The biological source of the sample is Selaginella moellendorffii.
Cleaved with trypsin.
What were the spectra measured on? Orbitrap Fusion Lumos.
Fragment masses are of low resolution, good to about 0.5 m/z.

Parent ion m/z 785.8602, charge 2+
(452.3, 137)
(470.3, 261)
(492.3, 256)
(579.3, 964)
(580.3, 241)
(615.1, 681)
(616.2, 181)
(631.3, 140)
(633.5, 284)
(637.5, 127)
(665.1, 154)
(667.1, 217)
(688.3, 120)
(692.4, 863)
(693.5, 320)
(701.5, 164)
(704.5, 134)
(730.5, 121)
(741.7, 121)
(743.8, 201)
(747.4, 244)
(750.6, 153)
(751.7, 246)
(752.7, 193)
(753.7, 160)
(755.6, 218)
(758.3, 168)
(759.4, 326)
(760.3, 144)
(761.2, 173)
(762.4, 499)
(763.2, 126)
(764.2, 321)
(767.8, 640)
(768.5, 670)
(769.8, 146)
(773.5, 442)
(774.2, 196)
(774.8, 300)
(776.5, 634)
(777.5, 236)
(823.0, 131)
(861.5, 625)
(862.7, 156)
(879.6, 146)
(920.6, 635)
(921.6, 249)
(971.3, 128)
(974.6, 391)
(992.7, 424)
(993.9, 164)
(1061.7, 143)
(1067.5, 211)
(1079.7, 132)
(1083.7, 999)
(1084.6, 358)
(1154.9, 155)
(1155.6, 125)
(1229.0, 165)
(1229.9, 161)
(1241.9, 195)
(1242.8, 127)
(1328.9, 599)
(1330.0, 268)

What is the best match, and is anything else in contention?
EISSAYEVLSDDDK
ID confidence: secure

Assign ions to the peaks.
492.3: y4 | 579.3: y5 | 692.4: y6 | 920.6: y8 | 1083.7: y9 | 1328.9: y12 | 665.1: y12++ | 879.6: b8 | 992.7: b9 | 1079.7: b10 | 470.3: b5-H2O | 633.5: b6-H2O | 974.6: b9-H2O | 1061.7: b10-H2O | 776.5: prec-H2O++ | 580.3: y5 isotope | 693.5: y6 isotope | 921.6: y8 isotope | 993.9: b9 isotope | 1084.6: y9 isotope | 1330.0: y12 isotope